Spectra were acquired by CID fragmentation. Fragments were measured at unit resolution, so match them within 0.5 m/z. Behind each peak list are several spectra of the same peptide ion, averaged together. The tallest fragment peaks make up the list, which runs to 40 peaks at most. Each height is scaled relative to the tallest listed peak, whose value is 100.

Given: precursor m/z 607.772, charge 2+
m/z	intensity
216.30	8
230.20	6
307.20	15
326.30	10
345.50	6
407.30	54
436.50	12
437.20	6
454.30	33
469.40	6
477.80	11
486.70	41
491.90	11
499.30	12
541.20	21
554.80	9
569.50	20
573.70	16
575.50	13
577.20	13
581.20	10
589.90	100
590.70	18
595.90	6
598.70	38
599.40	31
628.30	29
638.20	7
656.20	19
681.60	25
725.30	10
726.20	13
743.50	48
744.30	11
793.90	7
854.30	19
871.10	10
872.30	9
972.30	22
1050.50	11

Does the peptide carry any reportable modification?
Yes, the peptide carries carbamidomethylation on C9.

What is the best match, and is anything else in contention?
ELTQDSSFC(cam)K
Certainty: 0.99

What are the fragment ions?
y2 at 307.20, b3-H2O at 326.30, y7^2 at 436.50, y3-NH3 at 437.20, y3 at 454.30, y8^2 at 486.70, y4 at 541.20, prec-H2O^2 at 598.70, y5 at 628.30, b6-H2O at 656.20, y6-H2O at 725.30, y6 at 743.50, y7-NH3 at 854.30, y8 at 972.30, b9-H2O at 1050.50

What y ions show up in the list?
y2, y3, y4, y5, y6, y7 and y8.

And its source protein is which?
E3 ubiquitin-protein ligase ptr1 (ptr1, O13834), residues 902 to 911.

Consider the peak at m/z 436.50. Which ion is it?
At m/z 436.50 the ion is y7^2, which denotes the last 7 residues (QDSSFCK), charge 2+.